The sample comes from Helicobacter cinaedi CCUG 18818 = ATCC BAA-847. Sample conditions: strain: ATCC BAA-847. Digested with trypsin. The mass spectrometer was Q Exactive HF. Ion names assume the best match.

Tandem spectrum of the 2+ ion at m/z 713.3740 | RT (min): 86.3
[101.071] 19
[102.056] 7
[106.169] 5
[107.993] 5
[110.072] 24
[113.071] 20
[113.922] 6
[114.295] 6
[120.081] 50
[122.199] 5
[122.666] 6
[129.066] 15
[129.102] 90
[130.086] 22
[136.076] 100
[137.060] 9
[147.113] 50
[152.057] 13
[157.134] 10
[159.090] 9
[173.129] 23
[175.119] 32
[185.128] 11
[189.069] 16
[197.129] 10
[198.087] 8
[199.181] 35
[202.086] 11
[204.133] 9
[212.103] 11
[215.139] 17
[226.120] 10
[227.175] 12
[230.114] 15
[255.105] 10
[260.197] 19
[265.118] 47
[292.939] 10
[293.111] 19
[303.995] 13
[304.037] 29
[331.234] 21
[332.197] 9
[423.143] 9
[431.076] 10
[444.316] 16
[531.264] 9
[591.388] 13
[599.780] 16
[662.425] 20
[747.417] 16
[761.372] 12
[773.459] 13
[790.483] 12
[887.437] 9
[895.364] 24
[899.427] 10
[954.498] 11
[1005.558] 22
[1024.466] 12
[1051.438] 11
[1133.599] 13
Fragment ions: y1 +K (147.113), y2 +L (260.197), y3 +A (331.234), y4 +L (444.316), y5 +F (591.388), y6 +A (662.425), y7 +Q (790.483), b2 +YE (293.111), y1-H2O (129.102), y1-NH3 (130.086), y7-NH3 (773.459), a2 (265.118), int AFL (332.197), imm Q (101.071), imm E (102.056), imm F (120.081), imm Y (136.076)
Proposed peptide: YEQNTQAFLALK (very high)
Modifications: none; Calculated mass: 1424.7300 Da; Intensity explained: 47%